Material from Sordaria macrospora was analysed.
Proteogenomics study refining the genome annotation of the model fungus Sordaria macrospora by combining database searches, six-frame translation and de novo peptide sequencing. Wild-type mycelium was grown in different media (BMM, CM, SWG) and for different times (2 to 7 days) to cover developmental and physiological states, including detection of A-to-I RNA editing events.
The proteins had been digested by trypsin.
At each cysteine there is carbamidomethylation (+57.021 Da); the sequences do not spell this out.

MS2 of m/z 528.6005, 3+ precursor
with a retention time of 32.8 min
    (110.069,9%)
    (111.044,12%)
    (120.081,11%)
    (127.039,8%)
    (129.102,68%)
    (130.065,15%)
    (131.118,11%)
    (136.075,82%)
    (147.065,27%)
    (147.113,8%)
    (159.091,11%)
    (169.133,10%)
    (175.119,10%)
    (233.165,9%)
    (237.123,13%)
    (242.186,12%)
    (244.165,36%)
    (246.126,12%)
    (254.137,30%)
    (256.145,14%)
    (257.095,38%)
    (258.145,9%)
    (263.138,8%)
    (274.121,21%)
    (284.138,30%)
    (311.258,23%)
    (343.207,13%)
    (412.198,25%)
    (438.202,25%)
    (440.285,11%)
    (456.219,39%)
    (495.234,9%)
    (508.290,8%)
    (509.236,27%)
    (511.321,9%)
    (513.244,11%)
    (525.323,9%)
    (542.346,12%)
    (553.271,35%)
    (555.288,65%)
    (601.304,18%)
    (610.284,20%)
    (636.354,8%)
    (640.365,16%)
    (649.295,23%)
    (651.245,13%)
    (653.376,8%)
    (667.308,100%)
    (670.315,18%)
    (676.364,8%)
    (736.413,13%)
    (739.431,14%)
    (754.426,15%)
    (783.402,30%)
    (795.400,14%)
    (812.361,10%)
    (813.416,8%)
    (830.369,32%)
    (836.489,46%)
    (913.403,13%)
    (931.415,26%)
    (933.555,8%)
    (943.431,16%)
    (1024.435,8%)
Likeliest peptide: KLPWQTYGTAM[Dioxidation]QK (confidence 90%)
Formula: C71H110N18O21S | Bonds covered: 9 of 12 | Protein: TATA-binding protein interacting (TIP20) domain-containing protein (SMACR_07972, A0A8S8ZMD9) | Taxon: Sordaria macrospora | Neutral mass: 1582.780 Da
Peak assignments: 129.102 is y1-H2O, 136.075 is Imm-Y, 147.113 is y1, 159.091 is Imm-W, 242.186 is b2, 258.145 is y2-NH3, 412.198 is internal-PWQ, 438.202 is y3, 508.290 is b4-NH3, 509.236 is y4, 513.244 is internal-PWQT, 525.323 is b4, 610.284 is y5, 636.354 is b5-NH3, 649.295 is y6-H2O, 653.376 is b5, 667.308 is y6, 736.413 is b6-H2O, 754.426 is b6, 812.361 is y7-H2O, 830.369 is y7, 913.403 is y8-H2O, 931.415 is y8